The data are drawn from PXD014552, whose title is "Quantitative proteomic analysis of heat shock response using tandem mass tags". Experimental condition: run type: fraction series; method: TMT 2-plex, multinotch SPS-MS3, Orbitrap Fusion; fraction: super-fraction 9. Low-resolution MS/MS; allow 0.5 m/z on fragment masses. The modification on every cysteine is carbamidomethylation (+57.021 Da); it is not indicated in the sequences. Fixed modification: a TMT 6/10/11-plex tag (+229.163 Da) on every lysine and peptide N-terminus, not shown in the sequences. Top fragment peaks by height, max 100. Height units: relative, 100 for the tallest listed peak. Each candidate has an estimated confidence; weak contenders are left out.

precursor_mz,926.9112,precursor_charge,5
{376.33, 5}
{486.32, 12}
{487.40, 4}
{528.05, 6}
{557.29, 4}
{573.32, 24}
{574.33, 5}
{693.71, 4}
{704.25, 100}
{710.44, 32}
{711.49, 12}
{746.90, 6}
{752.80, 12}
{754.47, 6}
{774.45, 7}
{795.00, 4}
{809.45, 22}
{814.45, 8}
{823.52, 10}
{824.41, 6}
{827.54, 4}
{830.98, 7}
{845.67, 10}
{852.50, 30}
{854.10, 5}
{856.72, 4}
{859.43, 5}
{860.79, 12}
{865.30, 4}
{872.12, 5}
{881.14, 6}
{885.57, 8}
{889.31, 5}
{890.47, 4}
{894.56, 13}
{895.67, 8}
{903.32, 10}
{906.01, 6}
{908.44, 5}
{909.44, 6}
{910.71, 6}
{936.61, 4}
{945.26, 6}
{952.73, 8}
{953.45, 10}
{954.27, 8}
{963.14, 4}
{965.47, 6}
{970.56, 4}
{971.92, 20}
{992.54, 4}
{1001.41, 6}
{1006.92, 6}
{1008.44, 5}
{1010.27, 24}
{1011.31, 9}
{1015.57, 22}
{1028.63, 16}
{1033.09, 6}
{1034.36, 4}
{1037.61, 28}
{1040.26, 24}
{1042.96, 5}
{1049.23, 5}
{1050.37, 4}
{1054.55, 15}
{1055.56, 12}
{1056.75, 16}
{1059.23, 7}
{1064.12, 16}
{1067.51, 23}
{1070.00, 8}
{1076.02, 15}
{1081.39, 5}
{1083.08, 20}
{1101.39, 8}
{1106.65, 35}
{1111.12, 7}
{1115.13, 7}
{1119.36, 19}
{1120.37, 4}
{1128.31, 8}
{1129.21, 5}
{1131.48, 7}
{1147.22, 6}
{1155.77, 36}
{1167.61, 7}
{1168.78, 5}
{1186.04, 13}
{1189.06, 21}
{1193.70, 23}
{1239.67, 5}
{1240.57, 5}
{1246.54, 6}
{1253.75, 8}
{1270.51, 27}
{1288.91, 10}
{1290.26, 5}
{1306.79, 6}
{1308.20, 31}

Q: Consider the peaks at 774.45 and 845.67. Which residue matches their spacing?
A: The gap comes to 71.22. The residue that fits is alanine (A), residue mass 71.04.

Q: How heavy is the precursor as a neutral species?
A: Using (m/z − 1.00728) × 5, the mass is 4629.520 Da.

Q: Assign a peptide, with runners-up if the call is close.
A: QSISEAFGKPLSTTLNQDEAIAKGAAFICAIHSPTLR (near certain)

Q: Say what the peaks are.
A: y4 (486.32) | y4 M+1 (487.40) | y5 (573.32) | y5 M+1 (574.33) | b9++ (704.25) | y6 (710.44) | y6 M+1 (711.49) | b10++ or y19+++ (752.80) | b5 (774.45) | y7 (823.52) | y7 M+1 (824.41) | b6 (845.67) | b12++ (852.50) | y8 (894.56) | y8 M+1 (895.67) | b13++ or y23-H2O+++ (903.32) | b7 (992.54) | b15++ (1010.27) | b23+++ (1040.26) | y9 (1054.55) | y9 M+1 (1055.56) | b16++ (1067.51) | b26+++ (1106.65) | y19-H2O++ (1119.36) | y19++ (1128.31) | b27+++ (1155.77) | y10 (1167.61) | y10 M+1 (1168.78) | y20++ (1186.04) | b20++ (1288.91) | y22++ (1306.79) | b31+++ (1308.20)

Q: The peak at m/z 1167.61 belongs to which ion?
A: Ion: y10. m/z: 1167.61. Corresponds to the last 10 residues (ICAIHSPTLR), charge 1+.